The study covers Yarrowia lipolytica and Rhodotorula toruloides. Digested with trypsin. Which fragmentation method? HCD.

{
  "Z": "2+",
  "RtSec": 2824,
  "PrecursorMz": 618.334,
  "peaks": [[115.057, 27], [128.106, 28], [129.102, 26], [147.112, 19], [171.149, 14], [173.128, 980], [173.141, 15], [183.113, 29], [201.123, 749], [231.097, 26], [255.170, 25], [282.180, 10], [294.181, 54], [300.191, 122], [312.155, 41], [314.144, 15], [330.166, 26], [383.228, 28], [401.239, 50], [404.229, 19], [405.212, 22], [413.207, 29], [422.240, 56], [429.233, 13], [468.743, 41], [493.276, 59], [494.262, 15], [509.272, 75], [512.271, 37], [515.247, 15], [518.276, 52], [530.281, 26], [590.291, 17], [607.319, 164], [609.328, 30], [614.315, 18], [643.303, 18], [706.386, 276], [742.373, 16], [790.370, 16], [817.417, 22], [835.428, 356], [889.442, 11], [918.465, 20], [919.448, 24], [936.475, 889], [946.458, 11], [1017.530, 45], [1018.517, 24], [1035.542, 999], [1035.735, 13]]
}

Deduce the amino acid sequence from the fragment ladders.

Since the precursor at m/z 618.334 has charge 2+, its neutral mass is 1234.653 Da.

From the C-terminus, the y series, with water plus one proton (19.018) as its origin:
y1 147.112: +128.094 = K
y2 294.181: +147.069 = F
y3 422.240: +128.059 = Q
y4 493.276: +71.036 = A
y5 607.319: +114.043 = N
y6 706.386: +99.067 = V
y7 835.428: +129.042 = E
y8 936.475: +101.047 = T
y9 1035.542: +99.067 = V
Taking the last y ion from MH+ leaves 200.12 = possibly L/I + S, or T + V

Here is the b series, read from the N-terminus and starting from a proton (1.007):
b2 201.123: +200.116 = possibly L/I + S, or T + V
b3 300.191: +99.068 = V
b4 401.239: +101.048 = T
b5 530.281: +129.042 = E

Together the steps give <gap 200.116>VTEVNAQFK, with each open stretch written as its mass.

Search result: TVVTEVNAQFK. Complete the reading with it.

TV accounts for the 200.116 gap (calc. 200.116).
The peptide's calculated mass is 1234.656 Da.

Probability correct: 99%
Assigned peaks:
ion	m/z
y9	1035.542
a2	173.128
y8	936.475
b2	201.123
y7	835.428
y6	706.386
y5	607.319
b3	300.191
y9-H2O++	509.272
y4	493.276
y3	422.240
y2	294.181
y9++	518.276
b4	401.239
y9-H2O	1017.530
internal VTE-H2O	312.155
y8++	468.743
b5-H2O	512.271
precursor-H2O++	609.328
b2-H2O	183.113
b4-H2O	383.228
internal TE	231.097
internal VTE	330.166
b5	530.281
y1-H2O	129.102
y8-NH3	919.448
y9-NH3	1018.517
y3-NH3	405.212
y7-H2O	817.417
y8-H2O	918.465
y3-H2O	404.229
y1	147.112
y5-NH3	590.291
internal NAQ	314.144
internal VVTE	429.233
b3-H2O	282.180